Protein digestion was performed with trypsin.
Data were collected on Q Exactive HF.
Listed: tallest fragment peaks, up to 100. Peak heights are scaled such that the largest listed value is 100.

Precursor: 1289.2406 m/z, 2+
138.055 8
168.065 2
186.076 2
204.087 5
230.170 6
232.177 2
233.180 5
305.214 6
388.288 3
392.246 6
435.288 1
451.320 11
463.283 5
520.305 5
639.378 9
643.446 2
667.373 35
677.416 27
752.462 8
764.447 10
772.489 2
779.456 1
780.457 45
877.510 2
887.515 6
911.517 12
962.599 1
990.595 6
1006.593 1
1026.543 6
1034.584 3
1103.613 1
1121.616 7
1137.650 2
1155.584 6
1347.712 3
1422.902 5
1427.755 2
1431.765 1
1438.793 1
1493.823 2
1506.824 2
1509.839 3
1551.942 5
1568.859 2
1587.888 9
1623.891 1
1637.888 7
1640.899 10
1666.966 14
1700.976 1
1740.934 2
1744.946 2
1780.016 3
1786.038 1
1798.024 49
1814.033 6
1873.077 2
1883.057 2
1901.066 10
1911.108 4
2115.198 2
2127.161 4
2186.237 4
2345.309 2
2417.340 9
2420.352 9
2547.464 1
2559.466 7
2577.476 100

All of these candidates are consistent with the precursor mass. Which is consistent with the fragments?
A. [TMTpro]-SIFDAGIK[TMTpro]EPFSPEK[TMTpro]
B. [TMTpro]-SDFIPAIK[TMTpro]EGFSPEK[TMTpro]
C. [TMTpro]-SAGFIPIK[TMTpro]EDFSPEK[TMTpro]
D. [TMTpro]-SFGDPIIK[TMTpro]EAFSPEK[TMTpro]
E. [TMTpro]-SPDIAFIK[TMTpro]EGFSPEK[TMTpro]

C - [TMTpro]-SAGFIPIK[TMTpro]EDFSPEK[TMTpro].

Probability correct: 99%
Assigned peaks: 305.214 whole tag | 392.246 b(1) | 435.288 a(2) | 451.320 y(1) | 463.283 b(2) | 520.305 b(3) | 639.378 a(4) | 643.446 int. PIK[TMTpro] | 667.373 b(4) | 677.416 y(3) | 752.462 a(5) | 764.447 y(4) | 772.489 int. PIK[TMTpro]E | 780.457 b(5) | 877.510 b(6) | 887.515 int. PIK[TMTpro]ED | 911.517 y(5) | 962.599 a(7) | 990.595 b(7) | 1026.543 y(6) | 1034.584 int. PIK[TMTpro]EDF | 1155.584 y(7) | 1422.902 b(8) | 1551.942 b(9) | 1587.888 y(8) | 1666.966 b(10) | 1700.976 y(9) | 1780.016 y(10)-18 | 1786.038 a(11) | 1798.024 y(10) | 1814.033 b(11) | 1873.077 a(12) | 1883.057 b(12)-18 | 1901.066 b(12) | 1911.108 y(11) | 2115.198 y(13) | 2127.161 b(14) | 2186.237 y(14) | 2577.476 parent